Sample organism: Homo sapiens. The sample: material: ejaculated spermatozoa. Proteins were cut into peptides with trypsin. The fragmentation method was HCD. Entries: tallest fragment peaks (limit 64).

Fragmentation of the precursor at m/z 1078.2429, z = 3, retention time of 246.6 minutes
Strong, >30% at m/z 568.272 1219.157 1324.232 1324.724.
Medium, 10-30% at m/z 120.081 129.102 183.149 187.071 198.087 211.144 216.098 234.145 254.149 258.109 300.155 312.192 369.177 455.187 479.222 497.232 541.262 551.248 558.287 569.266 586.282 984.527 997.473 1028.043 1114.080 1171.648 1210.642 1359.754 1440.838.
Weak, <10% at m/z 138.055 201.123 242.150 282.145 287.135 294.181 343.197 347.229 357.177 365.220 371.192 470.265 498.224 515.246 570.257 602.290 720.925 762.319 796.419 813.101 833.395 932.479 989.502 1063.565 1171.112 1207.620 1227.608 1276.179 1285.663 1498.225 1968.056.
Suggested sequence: EGISQAPIPLTASPWEDLRPSPLSETLISK
Reliability: 0.90
Alternatives: nothing close
Modified residues: none; Error: +1.3 ppm; Intensity explained: 74%; Cleavages seen: 13 of 29; Source protein: Golgi-associated RAB2 interactor protein 5B (GARIN5B, Q8N5Q1); Protein's organism: Homo sapiens
Matched peaks: 129.102 y1-H2O, 183.149 internal-PI-CO, 187.071 b2, 198.087 internal-SQ-H2O, 201.123 internal-IS, 211.144 internal-PI, 216.098 internal-SQ, 234.145 y2, 282.145 b3-H2O, 287.135 internal-SQA, 294.181 internal-PLT-H2O, 300.155 b3, 312.192 internal-PLT, 347.229 y3, 357.177 internal-TASP, 369.177 b4-H2O, 497.232 b5-H2O, 498.224 b5-NH3, 515.246 b5, 558.287 a6, 568.272 b6-H2O, 569.266 b6-NH3, 586.282 b6, 720.925 y13²⁺, 796.419 b8, 984.527 y17²⁺, 1028.043 y18²⁺, 1063.565 y19²⁺, 1114.080 y20²⁺, 1171.648 y11, 1210.642 y22-NH3²⁺, 1219.157 y22²⁺, 1324.232 y24²⁺, 1324.724 y24²⁺+i, 1359.754 y25²⁺, 1440.838 y13, 1968.056 y17